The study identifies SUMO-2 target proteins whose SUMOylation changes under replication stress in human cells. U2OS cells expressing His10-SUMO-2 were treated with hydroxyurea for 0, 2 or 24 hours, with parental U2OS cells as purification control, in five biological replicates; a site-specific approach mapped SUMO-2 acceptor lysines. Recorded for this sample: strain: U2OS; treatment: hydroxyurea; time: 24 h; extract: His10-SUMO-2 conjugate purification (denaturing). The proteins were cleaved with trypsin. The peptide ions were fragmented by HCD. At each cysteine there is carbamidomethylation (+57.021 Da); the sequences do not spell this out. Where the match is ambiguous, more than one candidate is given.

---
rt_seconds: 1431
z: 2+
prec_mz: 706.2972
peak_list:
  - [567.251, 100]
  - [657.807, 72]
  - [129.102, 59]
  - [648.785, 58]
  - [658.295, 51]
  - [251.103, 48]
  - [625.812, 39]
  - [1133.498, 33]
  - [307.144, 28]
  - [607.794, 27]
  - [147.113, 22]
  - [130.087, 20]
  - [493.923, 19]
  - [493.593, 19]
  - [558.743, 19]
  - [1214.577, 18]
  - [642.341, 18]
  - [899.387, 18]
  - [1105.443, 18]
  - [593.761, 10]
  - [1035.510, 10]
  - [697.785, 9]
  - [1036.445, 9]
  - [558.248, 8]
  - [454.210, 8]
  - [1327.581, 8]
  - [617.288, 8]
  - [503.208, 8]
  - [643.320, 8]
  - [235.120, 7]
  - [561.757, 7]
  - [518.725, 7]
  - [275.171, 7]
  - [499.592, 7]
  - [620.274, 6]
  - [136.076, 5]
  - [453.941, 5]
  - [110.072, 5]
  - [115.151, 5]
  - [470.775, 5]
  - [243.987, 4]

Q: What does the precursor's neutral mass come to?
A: The m/z less the proton mass (1.00728), all multiplied by 2, is 1410.580 Da.

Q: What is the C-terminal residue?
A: That is lysine (K).

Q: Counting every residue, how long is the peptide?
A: Number of residues: 10.

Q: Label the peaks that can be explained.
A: 110.072 -> immonium H, 129.102 -> y1-H2O, 130.087 -> y1-NH3, 136.076 -> immonium Y, 147.113 -> y1, 235.120 -> internal PH, 251.103 -> a2, 307.144 -> y2, 454.210 -> y3, 518.725 -> y7^2+, 558.248 -> y8-H2O^2+, 558.743 -> y8-NH3^2+, 567.251 -> y8^2+, 648.785 -> y9^2+, 697.785 -> precursor-NH3^2+, 899.387 -> y6, 1036.445 -> y7, 1105.443 -> b8, 1133.498 -> y8

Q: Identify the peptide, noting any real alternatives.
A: {"DYPHRCEFCK": 0.99}

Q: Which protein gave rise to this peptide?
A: Zinc finger protein 711 (ZNF711, Q9Y462), residues 730 to 739.

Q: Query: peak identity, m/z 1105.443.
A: Identity of m/z 1105.443: b8 - the first 8 residues (DYPHRCEF), charge 1+.